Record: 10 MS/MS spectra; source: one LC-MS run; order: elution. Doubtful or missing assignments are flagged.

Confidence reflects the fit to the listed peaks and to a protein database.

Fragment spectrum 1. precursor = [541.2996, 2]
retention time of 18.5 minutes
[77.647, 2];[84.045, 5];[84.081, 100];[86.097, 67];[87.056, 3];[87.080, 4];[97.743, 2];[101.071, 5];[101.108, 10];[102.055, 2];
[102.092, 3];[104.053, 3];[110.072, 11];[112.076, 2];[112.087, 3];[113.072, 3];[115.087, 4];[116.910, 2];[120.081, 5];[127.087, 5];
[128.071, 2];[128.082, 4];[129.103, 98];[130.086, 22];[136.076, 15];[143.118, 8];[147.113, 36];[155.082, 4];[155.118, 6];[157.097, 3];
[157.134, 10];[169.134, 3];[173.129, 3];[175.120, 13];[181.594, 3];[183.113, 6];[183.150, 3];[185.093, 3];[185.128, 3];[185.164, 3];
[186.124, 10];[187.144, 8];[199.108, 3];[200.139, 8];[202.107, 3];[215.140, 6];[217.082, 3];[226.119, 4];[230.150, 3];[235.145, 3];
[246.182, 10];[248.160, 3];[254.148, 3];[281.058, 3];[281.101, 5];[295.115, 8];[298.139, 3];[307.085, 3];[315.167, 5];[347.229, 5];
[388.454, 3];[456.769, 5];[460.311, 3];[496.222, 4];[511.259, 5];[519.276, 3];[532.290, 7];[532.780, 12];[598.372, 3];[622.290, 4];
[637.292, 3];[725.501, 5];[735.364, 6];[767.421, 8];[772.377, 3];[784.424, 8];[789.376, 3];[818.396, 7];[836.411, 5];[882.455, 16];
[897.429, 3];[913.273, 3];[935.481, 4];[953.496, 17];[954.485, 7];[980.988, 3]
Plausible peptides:
1) KADGYSLTVK	near certain, 99%
Theoretical neutral mass: 1080.5815 Da; Precursor mass error: +2.9 ppm; Bond coverage: 7 of 9; Protein: ErfK/YbiS/YcfS/YnhG (ANACAC_01150, B0MC59); Position in protein: 60-69
Interpreted peaks: 84.081 = immonium K-NH3 | 86.097 = immonium L/I | 101.108 = a1+ | 129.103 = y1-H2O+ | 130.086 = y1-NH3+ | 136.076 = immonium Y | 147.113 = y1+ | 183.113 = b2-NH3+ | 200.139 = b2+ | 246.182 = y2+ | 298.139 = b3-NH3+ | 315.167 = b3+ | 347.229 = y3+ | 460.311 = y4+ | 532.290 = parent-H2O++ | 532.780 = parent-NH3++ | 622.290 = b6+ | 735.364 = b7+ | 767.421 = y7+ | 818.396 = b8-H2O+ | 836.411 = b8+ | 882.455 = y8+ | 935.481 = b9+ | 953.496 = y9+

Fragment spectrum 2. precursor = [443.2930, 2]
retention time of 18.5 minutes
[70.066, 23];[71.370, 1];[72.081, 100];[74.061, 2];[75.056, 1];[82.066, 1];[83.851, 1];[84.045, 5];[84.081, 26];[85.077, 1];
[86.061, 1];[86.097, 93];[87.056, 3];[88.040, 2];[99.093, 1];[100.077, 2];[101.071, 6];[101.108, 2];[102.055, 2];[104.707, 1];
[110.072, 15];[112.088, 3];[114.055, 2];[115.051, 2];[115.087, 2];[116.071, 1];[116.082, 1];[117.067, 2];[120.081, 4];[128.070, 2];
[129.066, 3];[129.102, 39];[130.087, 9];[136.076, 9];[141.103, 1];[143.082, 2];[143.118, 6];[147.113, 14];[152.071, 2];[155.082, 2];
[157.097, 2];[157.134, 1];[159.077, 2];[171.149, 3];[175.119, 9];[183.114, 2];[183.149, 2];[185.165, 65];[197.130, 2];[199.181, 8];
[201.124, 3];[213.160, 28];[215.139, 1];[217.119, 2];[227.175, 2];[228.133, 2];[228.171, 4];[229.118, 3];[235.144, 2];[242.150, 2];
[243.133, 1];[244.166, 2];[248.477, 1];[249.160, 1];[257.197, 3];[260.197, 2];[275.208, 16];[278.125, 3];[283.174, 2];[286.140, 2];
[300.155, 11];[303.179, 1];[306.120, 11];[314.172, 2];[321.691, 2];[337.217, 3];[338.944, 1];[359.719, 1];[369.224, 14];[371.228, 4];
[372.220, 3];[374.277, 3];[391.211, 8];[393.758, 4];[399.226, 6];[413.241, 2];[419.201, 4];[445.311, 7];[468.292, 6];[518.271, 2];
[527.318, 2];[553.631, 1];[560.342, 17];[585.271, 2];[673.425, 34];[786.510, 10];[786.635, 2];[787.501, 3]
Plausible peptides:
1) VLIDAVKK	near certain, 99%
Theoretical neutral mass: 884.5695 Da; Precursor mass error: +2.2 ppm; Bond coverage: 7 of 7; Protein: Homoserine kinase (ANACAC_03243, B0MH06); Position in protein: 127-134
Interpreted peaks: 72.081 = immonium V | 84.081 = immonium K-NH3 | 86.097 = immonium L/I | 88.040 = immonium D | 101.108 = immonium K | 129.102 = y1-H2O+ | 130.087 = y1-NH3+ | 147.113 = y1+ | 185.165 = a2+ | 199.181 = int(LI-CO) | 201.124 = int(ID-CO) | 213.160 = b2+ | 227.175 = int(LI) | 228.171 = int(VK) | 229.118 = int(ID) | 257.197 = y2-H2O+ | 275.208 = y2+ | 286.140 = int(DAV) | 300.155 = int(IDA) | 337.217 = y6++ | 374.277 = y3+ | 393.758 = y7++ | 399.226 = int(IDAV) | 413.241 = int(LIDA) | 445.311 = y4+ | 560.342 = y5+ | 673.425 = y6+ | 786.510 = y7+

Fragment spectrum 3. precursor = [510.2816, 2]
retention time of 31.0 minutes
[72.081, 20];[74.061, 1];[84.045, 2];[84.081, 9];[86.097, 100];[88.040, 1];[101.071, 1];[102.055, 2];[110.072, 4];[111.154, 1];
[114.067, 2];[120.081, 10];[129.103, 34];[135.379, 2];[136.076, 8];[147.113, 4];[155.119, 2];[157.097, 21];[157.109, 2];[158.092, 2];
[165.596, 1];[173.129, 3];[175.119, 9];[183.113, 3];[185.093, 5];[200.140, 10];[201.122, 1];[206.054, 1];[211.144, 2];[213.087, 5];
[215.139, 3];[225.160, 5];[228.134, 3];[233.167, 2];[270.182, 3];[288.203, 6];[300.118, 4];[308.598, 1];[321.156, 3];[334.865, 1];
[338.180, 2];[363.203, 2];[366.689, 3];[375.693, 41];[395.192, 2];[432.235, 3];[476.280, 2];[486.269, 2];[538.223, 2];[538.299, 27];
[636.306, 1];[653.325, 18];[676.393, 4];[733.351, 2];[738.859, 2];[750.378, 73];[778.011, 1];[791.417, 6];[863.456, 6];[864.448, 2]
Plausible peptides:
1) GVLPDSIYR	near certain, 99%
Theoretical neutral mass: 1018.5447 Da; Precursor mass error: +3.8 ppm; Bond coverage: 6 of 8; Protein: Mannitol dehydrogenase domain protein (ANACAC_00940, B0MBZ7); Position in protein: 280-288
Interpreted peaks: 72.081 = immonium V | 86.097 = immonium L/I | 88.040 = immonium D | 129.103 = a2+ | 136.076 = immonium Y | 157.097 = b2+ | 157.109 = y1-H2O+ | 158.092 = y1-NH3+ | 173.129 = int(SI-CO) | 175.119 = y1+ | 183.113 = int(SI-H2O) | 185.093 = int(PD-CO) | 201.122 = int(SI) | 211.144 = int(LP) | 213.087 = int(PD) | 270.182 = b3+ | 300.118 = int(PDS) | 321.156 = y2-NH3+ | 338.180 = y2+ | 366.689 = y6-H2O++ | 375.693 = y6++ | 432.235 = y7++ | 538.299 = y4+ | 653.325 = y5+ | 733.351 = y6-NH3+ | 750.378 = y6+ | 863.456 = y7+

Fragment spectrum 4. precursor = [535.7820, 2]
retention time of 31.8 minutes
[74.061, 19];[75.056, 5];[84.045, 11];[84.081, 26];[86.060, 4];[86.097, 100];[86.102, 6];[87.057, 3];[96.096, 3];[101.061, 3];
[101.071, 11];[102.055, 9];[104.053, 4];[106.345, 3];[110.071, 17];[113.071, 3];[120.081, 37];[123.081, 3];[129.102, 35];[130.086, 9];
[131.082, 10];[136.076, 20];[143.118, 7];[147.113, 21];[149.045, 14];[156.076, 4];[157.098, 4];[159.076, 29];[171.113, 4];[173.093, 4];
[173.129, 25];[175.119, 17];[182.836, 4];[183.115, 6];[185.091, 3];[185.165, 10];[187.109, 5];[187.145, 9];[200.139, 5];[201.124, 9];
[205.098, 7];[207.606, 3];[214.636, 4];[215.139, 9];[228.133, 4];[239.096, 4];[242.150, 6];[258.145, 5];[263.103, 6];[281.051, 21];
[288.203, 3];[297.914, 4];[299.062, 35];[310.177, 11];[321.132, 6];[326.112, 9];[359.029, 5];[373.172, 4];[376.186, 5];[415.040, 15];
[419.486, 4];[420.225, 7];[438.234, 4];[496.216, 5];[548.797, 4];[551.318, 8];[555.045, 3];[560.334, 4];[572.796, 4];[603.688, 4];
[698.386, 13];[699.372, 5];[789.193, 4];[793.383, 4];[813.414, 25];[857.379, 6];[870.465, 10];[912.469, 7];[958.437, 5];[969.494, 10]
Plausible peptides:
1) TGVDFIQYK	near certain, 99%
Theoretical neutral mass: 1069.5444 Da; Precursor mass error: +4.7 ppm; Bond coverage: 7 of 8; Protein: 3-dehydroquinate synthase (aroB, B0M9S9); Position in protein: 148-156
Interpreted peaks: 74.061 = a1+ | 84.045 = immonium Q-NH3 | 84.081 = immonium K-NH3 | 86.097 = immonium L/I | 101.071 = immonium Q | 120.081 = immonium F | 129.102 = y1-H2O+ | 130.086 = y1-NH3+ | 131.082 = a2+ | 136.076 = immonium Y | 147.113 = y1+ | 157.098 = int(GV) | 159.076 = b2+ | 242.150 = int(IQ) | 258.145 = b3+ | 263.103 = int(DF) | 310.177 = y2+ | 373.172 = b4+ | 376.186 = int(DFI) | 420.225 = y3-H2O+ | 438.234 = y3+ | 551.318 = y4+ | 698.386 = y5+ | 813.414 = y6+

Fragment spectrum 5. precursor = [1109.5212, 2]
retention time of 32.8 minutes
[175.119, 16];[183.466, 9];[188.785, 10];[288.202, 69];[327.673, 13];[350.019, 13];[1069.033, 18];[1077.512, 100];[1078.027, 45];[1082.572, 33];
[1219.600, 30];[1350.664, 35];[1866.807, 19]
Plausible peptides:
1) ISEM(ox)VEYMHNLHSEVDIR	likely, 80%
2) ISEMVEYM(ox)HNLHSEVDIR	long shot, 5%
Same sequence; the site is what is uncertain.
Protein: Glycolate oxidase, subunit GlcD (ANACAC_01353, B0MCR1); Position in protein: 355-372
Interpreted peaks (first sequence): 175.119 = y1+ | 288.202 = y2+ | 1077.512 = parent-CH4SO++ | 1082.572 = y9+ | 1219.600 = y10+ | 1350.664 = y11+

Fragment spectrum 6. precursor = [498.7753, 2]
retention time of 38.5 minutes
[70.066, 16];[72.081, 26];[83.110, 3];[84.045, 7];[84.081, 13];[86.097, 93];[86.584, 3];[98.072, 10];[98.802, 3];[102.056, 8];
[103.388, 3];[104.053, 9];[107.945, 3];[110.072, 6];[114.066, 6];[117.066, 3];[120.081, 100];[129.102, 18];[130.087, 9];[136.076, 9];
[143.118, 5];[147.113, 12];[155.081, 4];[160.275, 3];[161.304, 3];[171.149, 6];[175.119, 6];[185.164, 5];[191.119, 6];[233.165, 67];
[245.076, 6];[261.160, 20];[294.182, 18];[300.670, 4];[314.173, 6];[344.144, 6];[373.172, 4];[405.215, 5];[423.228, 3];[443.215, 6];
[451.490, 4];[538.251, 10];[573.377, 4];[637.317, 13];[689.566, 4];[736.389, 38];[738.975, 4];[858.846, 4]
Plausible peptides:
1) FIVVDEFK	near certain, 99%
Theoretical neutral mass: 995.5328 Da; Precursor mass error: +3.3 ppm; Bond coverage: 6 of 7; Protein: Large ribosomal subunit protein uL4 (rplD, B0MGT8); Position in protein: 123-130
Interpreted peaks: 72.081 = immonium V | 84.045 = immonium E-H2O | 84.081 = immonium K-NH3 | 86.097 = immonium L/I | 102.056 = immonium E | 120.081 = immonium F | 129.102 = y1-H2O+ | 130.087 = y1-NH3+ | 147.113 = y1+ | 233.165 = a2+ | 245.076 = int(DE) | 261.160 = b2+ | 294.182 = y2+ | 314.173 = int(VVD) | 344.144 = int(VDE) | 405.215 = y3-H2O+ | 423.228 = y3+ | 443.215 = int(VVDE) | 538.251 = y4+ | 637.317 = y5+ | 736.389 = y6+

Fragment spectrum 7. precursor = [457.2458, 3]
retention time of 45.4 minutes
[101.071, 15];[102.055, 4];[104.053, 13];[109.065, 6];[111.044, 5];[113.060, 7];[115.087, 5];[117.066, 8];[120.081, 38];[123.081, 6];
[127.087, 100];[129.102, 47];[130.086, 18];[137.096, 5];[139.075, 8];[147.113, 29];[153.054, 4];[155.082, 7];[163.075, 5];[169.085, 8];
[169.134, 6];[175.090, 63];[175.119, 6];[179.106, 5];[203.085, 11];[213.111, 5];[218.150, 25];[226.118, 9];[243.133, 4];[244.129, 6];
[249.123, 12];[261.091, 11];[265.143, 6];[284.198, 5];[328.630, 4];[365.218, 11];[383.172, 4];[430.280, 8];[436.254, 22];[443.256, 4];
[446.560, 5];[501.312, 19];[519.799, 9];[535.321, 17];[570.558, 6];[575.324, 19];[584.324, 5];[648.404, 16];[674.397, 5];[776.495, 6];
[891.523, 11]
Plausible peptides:
1) AMEFDKLVAFAK	near certain, 99%
Theoretical neutral mass: 1368.7112 Da; Precursor mass error: +3.2 ppm; Bond coverage: 10 of 11; Protein: Phosphoribosylamine--glycine ligase (purD, B0MGP7); Position in protein: 48-59
Interpreted peaks: 102.055 = immonium E | 104.053 = immonium M | 120.081 = immonium F | 129.102 = y1-H2O+ | 130.086 = y1-NH3+ | 147.113 = y1+ | 175.090 = a2+ | 203.085 = b2+ | 218.150 = y2+ | 244.129 = int(DK) | 261.091 = int(ME) | 284.198 = int(LVA) | 365.218 = y3+ | 436.254 = y4+ | 519.799 = y9++ | 535.321 = y5+ | 575.324 = y10-H2O++ | 584.324 = y10++ | 648.404 = y6+ | 776.495 = y7+ | 891.523 = y8+

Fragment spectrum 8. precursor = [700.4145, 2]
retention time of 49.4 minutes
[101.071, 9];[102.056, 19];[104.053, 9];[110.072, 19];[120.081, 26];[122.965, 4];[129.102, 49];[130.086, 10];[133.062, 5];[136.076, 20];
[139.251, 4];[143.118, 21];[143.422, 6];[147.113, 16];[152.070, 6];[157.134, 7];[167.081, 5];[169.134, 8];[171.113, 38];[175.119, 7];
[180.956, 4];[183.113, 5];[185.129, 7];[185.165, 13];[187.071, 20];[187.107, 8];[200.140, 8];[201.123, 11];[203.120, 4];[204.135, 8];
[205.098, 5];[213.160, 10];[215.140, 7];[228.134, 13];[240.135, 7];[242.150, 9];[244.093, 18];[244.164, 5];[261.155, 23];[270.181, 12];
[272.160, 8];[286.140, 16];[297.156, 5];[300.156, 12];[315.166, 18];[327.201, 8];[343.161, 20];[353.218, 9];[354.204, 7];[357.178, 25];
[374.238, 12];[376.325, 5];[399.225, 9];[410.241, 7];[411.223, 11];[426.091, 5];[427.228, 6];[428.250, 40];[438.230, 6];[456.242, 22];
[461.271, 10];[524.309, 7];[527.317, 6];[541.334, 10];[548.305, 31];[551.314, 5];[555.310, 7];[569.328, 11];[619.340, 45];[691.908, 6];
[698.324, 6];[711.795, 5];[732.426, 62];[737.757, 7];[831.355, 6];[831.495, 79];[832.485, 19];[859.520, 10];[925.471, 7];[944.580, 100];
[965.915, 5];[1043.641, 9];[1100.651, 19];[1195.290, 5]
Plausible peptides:
1) LGEGVIVLASSLGGK	near certain, 99%
Theoretical neutral mass: 1398.8082 Da; Precursor mass error: +4.4 ppm; Bond coverage: 13 of 14; Protein: Alanine--tRNA ligase (alaS, B0MDQ1); Position in protein: 788-802
Interpreted peaks: 102.056 = immonium E | 129.102 = y1-H2O+ | 130.086 = y1-NH3+ | 143.118 = a2+ | 147.113 = y1+ | 157.134 = int(LA-CO) | 171.113 = b2+ | 183.113 = int(SL-H2O) | 185.129 = int(LA) | 185.165 = int(VI-CO) | 187.071 = int(GE) | 187.107 = y2-NH3+ | 201.123 = int(SL) | 204.135 = y2+ | 213.160 = int(VI) | 228.134 = int(LGG) | 244.093 = int(GEG) | 261.155 = y3+ | 270.181 = int(GVI) | 272.160 = a3+ | 286.140 = int(EGV) | 300.156 = b3+ | 315.166 = int(SLGG) | 343.161 = int(GEGV) | 357.178 = b4+ | 374.238 = y4+ | 399.225 = int(EGVI) | 428.250 = a5+ | 438.230 = b5-H2O+ | 456.242 = b5+ | 461.271 = y5+ | 541.334 = a6+ | 548.305 = y6+ | 551.314 = b6-H2O+ | 569.328 = b6+ | 619.340 = y7+ | 691.908 = parent-NH3++ | 732.426 = y8+ | 831.495 = y9+ | 944.580 = y10+ | 1043.641 = y11+ | 1100.651 = y12+

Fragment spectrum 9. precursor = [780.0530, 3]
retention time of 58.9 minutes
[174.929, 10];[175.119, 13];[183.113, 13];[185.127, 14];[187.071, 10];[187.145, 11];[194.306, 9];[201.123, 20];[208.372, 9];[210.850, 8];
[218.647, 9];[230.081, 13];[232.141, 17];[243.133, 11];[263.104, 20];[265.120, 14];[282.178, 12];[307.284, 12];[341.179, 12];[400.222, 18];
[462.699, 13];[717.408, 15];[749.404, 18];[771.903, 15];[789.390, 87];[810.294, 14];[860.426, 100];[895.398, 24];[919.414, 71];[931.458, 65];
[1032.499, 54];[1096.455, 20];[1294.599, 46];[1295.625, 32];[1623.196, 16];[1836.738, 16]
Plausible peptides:
1) KAEAPYSGDIFDLAAGEWELR	very likely, 90%
Theoretical neutral mass: 2337.1277 Da; Precursor mass error: +4.0 ppm; Bond coverage: 8 of 20; Protein: Metallo-beta-lactamase domain protein (ANACAC_03324, B0MI71); Position in protein: 454-474
Interpreted peaks: 175.119 = y1+ | 183.113 = b2-NH3+ | 185.127 = int(LA) | 187.071 = int(GE) | 243.133 = int(EL) | 263.104 = int(FD) | 400.222 = b4+ | 789.390 = y6+ | 860.426 = y7+ | 919.414 = b9+ | 931.458 = y8+ | 1032.499 = b10+ | 1294.599 = b12+

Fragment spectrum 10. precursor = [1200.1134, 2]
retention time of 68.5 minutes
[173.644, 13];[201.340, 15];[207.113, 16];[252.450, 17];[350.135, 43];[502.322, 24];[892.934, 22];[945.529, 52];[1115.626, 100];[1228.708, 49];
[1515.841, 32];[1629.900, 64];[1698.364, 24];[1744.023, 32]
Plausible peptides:
1) AYDFC(cam)INSSLLGIDQTVELIK	very likely, 90%
Theoretical neutral mass: 2398.2090 Da; Precursor mass error: +1.3 ppm; Bond coverage: 7 of 20; Protein: Cytidylate kinase (ANACAC_01462, B0MD19); Position in protein: 197-217
Interpreted peaks: 207.113 = a2+ | 350.135 = b3+ | 502.322 = y4+ | 945.529 = y8+ | 1115.626 = y10+ | 1228.708 = y11+ | 1515.841 = y14+ | 1629.900 = y15+

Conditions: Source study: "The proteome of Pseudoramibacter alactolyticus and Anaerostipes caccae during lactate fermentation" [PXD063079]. The study's record names Anaerostipes caccae and Pseudoramibacter alactolyticus. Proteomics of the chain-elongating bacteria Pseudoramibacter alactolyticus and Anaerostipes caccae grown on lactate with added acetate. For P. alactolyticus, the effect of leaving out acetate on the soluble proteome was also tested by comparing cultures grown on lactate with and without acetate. Mid-exponential cell pellets lysed by bead beating in deoxycholate/B-PER, TCA precipitation, reduction/alkylation, trypsin digestion, C18 tip cleanup; label-free nanoLC-MS/MS on Q Exactive, C18, positive mode, Top10 DDA. Conditions of this sample: material: cells; time: mid-exponential phase. The digesting enzyme was trypsin. The peptide ions were fragmented by HCD; the mass spectrometer was Q Exactive.